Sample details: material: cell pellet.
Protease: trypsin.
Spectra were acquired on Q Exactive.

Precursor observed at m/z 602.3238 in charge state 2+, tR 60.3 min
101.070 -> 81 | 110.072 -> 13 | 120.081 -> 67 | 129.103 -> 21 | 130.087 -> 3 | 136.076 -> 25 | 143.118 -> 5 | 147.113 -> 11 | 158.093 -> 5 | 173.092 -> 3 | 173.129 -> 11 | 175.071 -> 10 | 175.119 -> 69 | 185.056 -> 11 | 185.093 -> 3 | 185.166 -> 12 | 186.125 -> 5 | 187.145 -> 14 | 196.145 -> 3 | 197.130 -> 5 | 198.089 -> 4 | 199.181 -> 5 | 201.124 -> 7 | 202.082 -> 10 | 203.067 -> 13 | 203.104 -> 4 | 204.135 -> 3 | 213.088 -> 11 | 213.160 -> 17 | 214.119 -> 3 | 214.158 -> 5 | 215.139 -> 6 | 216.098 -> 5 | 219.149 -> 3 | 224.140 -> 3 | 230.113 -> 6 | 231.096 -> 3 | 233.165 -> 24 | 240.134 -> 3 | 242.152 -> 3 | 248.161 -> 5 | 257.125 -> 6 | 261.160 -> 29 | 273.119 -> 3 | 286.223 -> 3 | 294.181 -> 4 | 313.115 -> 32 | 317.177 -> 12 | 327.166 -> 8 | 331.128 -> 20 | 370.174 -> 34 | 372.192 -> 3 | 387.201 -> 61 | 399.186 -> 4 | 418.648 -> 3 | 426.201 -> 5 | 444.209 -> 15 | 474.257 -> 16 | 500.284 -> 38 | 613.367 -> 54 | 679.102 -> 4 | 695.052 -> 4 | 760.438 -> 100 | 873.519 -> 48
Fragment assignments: y1 +R at 175.119, y3 +PD at 387.201, y4 +I at 500.284, y5 +I at 613.367, y6 +F at 760.438, y7 +L at 873.519, b2 +DS at 203.067, b3 +Q at 331.128, b4 +L at 444.209, y1-17 at 158.093, y2-17 at 273.119, y3-17 at 370.174, b2-18 at 185.056, b3-18 at 313.115, b4-18 at 426.201, a2 at 175.071, internal PD-28 at 185.093, internal SQ-18 at 198.089, internal PD at 213.088, internal SQ at 216.098, internal LF-28 at 233.165, internal QL at 242.152, internal LF at 261.160, imm(Q) at 101.070, imm(F) at 120.081
Peptide: DSQLFIIPDR - very high
Modifications: none
Chemical formula: C54H86N14O17
Calculated mass: 1202.6295 Da
Precursor mass error: +2.9 ppm
Share of listed intensity explained: 73%
Backbone bonds with an ion: 7 of 9
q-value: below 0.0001
Stretches of unproven order: D1-S2, P8-D9